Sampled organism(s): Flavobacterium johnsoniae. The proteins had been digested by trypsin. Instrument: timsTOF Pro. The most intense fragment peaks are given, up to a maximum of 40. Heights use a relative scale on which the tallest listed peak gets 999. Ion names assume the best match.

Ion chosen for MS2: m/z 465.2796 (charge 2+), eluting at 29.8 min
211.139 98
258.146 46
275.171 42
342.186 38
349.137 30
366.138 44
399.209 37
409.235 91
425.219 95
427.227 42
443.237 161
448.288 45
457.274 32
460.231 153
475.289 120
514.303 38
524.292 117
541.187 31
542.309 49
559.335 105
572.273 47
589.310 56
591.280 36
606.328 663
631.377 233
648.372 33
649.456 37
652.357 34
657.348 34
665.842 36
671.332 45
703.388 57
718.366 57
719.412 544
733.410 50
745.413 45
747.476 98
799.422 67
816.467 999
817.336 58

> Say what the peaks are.
- 816.467: y7
- 606.328: y5
- 719.412: y6
- 475.289: y4
- 258.146: y2-17
- 275.171: y2
- 342.186: internal PLM
- 457.274: y4-18

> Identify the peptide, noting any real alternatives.
IPLMTVQK - 99%

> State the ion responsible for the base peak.
The ion at m/z 816.467 is y7, corresponding to the last 7 residues (PLMTVQK), charge 1+.

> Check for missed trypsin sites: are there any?
It has none.